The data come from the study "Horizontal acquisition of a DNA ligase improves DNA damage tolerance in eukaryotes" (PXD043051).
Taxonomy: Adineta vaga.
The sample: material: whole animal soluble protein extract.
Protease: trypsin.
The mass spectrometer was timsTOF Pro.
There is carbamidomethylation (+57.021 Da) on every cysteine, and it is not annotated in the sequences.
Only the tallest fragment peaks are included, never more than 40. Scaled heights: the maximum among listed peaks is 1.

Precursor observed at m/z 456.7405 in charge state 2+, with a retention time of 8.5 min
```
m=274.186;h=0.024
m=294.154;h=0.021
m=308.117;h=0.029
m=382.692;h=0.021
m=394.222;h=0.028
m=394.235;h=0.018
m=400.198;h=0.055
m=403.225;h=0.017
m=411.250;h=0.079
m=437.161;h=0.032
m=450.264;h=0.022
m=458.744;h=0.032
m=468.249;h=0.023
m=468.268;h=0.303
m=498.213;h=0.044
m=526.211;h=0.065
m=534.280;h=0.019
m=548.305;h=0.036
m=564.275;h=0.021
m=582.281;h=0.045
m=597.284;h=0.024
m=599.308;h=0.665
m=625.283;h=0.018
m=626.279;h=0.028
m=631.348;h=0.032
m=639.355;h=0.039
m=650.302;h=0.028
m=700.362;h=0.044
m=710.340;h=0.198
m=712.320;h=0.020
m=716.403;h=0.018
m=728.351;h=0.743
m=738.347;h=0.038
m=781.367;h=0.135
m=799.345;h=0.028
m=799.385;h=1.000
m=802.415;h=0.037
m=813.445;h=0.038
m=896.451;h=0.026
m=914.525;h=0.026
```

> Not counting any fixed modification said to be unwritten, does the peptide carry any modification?
Nope.

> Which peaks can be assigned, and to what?
m/z 274.186: y2
m/z 411.250: y3
m/z 468.268: y4
m/z 599.308: y5
m/z 728.351: y6
m/z 799.385: y7
m/z 400.198: y7^2
m/z 394.222: y3-NH3
m/z 582.281: y5-NH3
m/z 710.340: y6-H2O
m/z 781.367: y7-H2O
m/z 294.154: int. GHV

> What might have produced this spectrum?
1. IAEMGHVR (confidence 99%)

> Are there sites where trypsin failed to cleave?
Zero missed sites.